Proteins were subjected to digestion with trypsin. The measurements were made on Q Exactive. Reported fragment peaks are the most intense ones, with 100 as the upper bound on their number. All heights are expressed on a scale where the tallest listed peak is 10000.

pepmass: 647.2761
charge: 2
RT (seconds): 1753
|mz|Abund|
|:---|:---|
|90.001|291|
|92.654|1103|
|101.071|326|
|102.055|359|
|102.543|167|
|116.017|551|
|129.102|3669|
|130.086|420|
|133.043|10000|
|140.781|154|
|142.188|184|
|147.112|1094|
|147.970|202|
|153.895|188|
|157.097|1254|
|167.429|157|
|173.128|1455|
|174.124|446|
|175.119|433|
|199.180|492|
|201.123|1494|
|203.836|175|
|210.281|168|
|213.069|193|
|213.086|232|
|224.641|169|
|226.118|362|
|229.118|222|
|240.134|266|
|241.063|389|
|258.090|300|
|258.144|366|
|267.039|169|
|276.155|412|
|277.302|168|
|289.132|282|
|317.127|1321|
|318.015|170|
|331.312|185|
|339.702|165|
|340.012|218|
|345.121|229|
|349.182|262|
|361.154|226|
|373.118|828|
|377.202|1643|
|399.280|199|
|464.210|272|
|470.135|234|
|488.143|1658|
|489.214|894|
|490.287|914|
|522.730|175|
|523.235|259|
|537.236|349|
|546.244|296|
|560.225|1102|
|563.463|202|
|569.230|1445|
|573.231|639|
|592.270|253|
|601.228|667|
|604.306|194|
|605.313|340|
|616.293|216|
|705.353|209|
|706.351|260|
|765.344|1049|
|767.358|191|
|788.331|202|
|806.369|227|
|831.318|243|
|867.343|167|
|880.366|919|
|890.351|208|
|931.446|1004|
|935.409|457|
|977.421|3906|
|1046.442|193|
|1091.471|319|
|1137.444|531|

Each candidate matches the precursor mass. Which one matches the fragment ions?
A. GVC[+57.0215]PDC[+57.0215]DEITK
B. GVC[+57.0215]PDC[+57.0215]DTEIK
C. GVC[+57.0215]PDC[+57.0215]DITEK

Answer: C

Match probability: 99%
Fragment annotation: [(133.043, "imm. C(cam)"), (977.421, "y8"), (129.102, "a2"), (488.143, "internal PDC[+57.0215]D"), (377.202, "y3"), (569.230, "y9++"), (317.127, "b3"), (157.097, "b2"), (560.225, "y9-H2O++"), (147.112, "y1"), (765.344, "y6"), (880.366, "y7"), (490.287, "y4"), (489.214, "y8++"), (373.118, "internal C[+57.0215]PD"), (601.228, "internal PDC[+57.0215]DI"), (1137.444, "y9"), (130.086, "y1-NH3"), (276.155, "y2"), (258.144, "y2-H2O"), (102.055, "imm. E"), (605.313, "y5"), (289.132, "a3")]